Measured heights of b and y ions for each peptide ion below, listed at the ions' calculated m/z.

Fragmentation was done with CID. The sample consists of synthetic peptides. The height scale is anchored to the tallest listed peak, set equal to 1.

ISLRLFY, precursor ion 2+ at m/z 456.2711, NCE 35
711.419 <1.00>[y5]  730.461 <0.72>[b6]  182.081 <0.34>[y1]  201.123 <0.28>[b2]  583.393 <0.13>[b5]  329.150 <0.11>[y2]
365.734 <0.11>[b6^2]  598.335 <0.10>[y4]  470.309 <0.06>[b4]  442.234 <0.05>[y3]  314.207 <0.03>[b3]  356.213 <0.02>[y5^2]

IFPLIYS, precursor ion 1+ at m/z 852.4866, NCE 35
592.334 <1.00>[y5]  747.444 <0.93>[b6]  584.381 <0.87>[b5]  471.297 <0.21>[b4]  358.213 <0.05>[b3]  382.197 <0.02>[y3]
739.403 <0.02>[y6]  261.160 <0.01>[b2]

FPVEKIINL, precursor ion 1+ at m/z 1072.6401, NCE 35
827.503 <1.00>[b7]  714.419 <0.59>[b6]  941.545 <0.58>[b8]  601.334 <0.23>[b5]  729.451 <0.11>[y6]  828.519 <0.08>[y7]
473.239 <0.07>[b4]  600.408 <0.07>[y5]  344.197 <0.02>[b3]  925.572 <0.02>[y8]

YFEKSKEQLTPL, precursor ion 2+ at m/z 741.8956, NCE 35
1254.636 <1.00>[b10]  627.822 <0.54>[b10^2]  676.348 <0.48>[b11^2]  229.155 <0.27>[y2]  1153.589 <0.18>[b9]  915.515 <0.16>[y8]
568.277 <0.14>[b4]  655.309 <0.14>[b5]  586.830 <0.12>[y10^2]  700.388 <0.12>[y6]  660.364 <0.11>[y11^2]  912.446 <0.10>[b7]
311.139 <0.09>[b2]  828.483 <0.08>[y7]  330.202 <0.07>[y3]  577.298 <0.07>[b9^2]  783.404 <0.07>[b6]  1043.609 <0.07>[y9]
440.182 <0.06>[b3]  571.345 <0.06>[y5]  1040.505 <0.06>[b8]  522.308 <0.05>[y9^2]  1172.652 <0.05>[y10]  520.756 <0.03>[b8^2]
443.286 <0.02>[y4]

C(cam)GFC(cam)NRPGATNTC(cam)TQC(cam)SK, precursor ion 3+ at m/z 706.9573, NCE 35
877.872 <1.00>[y15^2]  951.406 <0.62>[y16^2]  662.785 <0.45>[y12^2]  783.312 <0.26>[y6]  797.857 <0.26>[y14^2]  884.360 <0.26>[y7]
1099.451 <0.26>[y9]  365.128 <0.21>[b3]  561.234 <0.21>[b10^2]  623.282 <0.21>[y5]  740.835 <0.21>[y13^2]  668.780 <0.16>[b12^2]
795.302 <0.16>[b6]  614.258 <0.15>[y11^2]  510.711 <0.14>[b9^2]  618.256 <0.14>[b11^2]  863.348 <0.14>[b15^2]  998.403 <0.14>[y8]
398.155 <0.11>[b6^2]  1020.414 <0.11>[b9]  499.705 <0.10>[y8^2]  892.355 <0.10>[b7]  943.363 <0.10>[b16^2]  1121.462 <0.10>[b10]
394.175 <0.08>[y3]  522.234 <0.08>[y4]  585.748 <0.08>[y10^2]  525.158 <0.07>[b4]  1324.562 <0.07>[y12]  446.681 <0.05>[b7^2]
550.229 <0.05>[y9^2]  639.201 <0.05>[b5]  986.880 <0.05>[b17^2]  442.684 <0.04>[y7^2]  799.319 <0.04>[b14^2]  1170.488 <0.04>[y10]
1235.504 <0.03>[b11]  218.059 <0.01>[b2]  392.160 <0.01>[y6^2]  1227.509 <0.01>[y11]

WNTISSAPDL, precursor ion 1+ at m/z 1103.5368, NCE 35
760.362 <1.00>[b7]  589.283 <0.28>[y6]  972.442 <0.19>[b9]  344.182 <0.13>[y3]  689.325 <0.11>[b6]  602.293 <0.09>[b5]
702.367 <0.09>[y7]  803.415 <0.09>[y8]  415.219 <0.06>[y4]  515.261 <0.06>[b4]  402.177 <0.04>[b3]  857.415 <0.02>[b8]

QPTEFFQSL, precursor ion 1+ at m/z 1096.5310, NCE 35
878.404 <1.00>[b7]  750.346 <0.79>[b6]  965.436 <0.74>[b8]  494.261 <0.32>[y4]  603.277 <0.32>[b5]  871.420 <0.26>[y7]
641.329 <0.21>[y5]  770.372 <0.16>[y6]  968.472 <0.16>[y8]  456.209 <0.11>[b4]  347.193 <0.05>[y3]

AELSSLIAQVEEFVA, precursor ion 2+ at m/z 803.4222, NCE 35
714.403 <1.00>[b7]  785.440 <0.83>[b8]  892.441 <0.49>[y8]  693.345 <0.34>[y6]  1417.721 <0.22>[b13]  601.319 <0.20>[b6]
913.499 <0.20>[b9]  821.404 <0.17>[y7]  1012.567 <0.15>[b10]  1270.652 <0.15>[b12]  594.277 <0.12>[y5]  1005.525 <0.10>[y9]
401.203 <0.05>[b4]  1141.610 <0.05>[b11]  314.171 <0.02>[b3]  488.235 <0.02>[b5]  1292.673 <0.02>[y12]

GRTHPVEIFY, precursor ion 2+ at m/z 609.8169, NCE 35
519.280 <1.00>[b9^2]  445.746 <0.97>[b8^2]  389.204 <0.44>[b7^2]  890.484 <0.37>[b8]  452.236 <0.28>[b4]  329.150 <0.21>[y2]
777.400 <0.19>[b7]  648.358 <0.14>[b6]  767.397 <0.13>[y6]  324.682 <0.04>[b6^2]  1037.553 <0.04>[b9]  571.276 <0.03>[y4]
442.234 <0.02>[y3]  549.289 <0.01>[b5]

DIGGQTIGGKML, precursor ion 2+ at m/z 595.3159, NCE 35
529.769 <1.00>[b11^2]  927.489 <0.53>[b10]  505.280 <0.51>[y5]  537.802 <0.50>[y11^2]  961.514 <0.48>[y10]  572.267 <0.43>[b6]
464.248 <0.42>[b10^2]  685.352 <0.28>[b7]  481.260 <0.25>[y10^2]  618.364 <0.22>[y6]  263.142 <0.20>[y2]  1058.530 <0.18>[b11]
719.412 <0.15>[y7]  448.259 <0.13>[y4]  229.118 <0.12>[b2]  471.220 <0.11>[b5]  742.373 <0.10>[b8]  799.394 <0.10>[b9]
904.492 <0.08>[y9]  391.237 <0.07>[y3]  847.471 <0.07>[y8]  286.140 <0.03>[b3]  343.161 <0.02>[b4]  360.210 <0.02>[y7^2]
424.239 <0.02>[y8^2]  452.750 <0.02>[y9^2]  309.686 <0.01>[y6^2]